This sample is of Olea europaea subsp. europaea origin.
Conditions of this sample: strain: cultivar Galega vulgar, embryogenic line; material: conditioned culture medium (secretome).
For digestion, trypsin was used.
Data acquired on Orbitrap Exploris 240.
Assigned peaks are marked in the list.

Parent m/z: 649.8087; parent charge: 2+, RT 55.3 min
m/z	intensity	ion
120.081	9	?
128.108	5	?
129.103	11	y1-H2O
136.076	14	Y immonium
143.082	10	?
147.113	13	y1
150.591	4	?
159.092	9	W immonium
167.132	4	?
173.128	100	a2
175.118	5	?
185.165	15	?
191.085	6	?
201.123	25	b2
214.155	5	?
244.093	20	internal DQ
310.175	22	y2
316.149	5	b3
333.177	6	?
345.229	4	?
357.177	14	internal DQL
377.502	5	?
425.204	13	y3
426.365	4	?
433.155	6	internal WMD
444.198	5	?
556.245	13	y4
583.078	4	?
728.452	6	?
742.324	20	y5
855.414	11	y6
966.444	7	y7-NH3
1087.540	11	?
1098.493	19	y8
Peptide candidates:
  TVDQLWMDYK	high
Modified residues: none
Elemental formula: C59H87N13O18S
Share of listed intensity explained: 75%
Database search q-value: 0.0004
Order taken from the database: T1-V2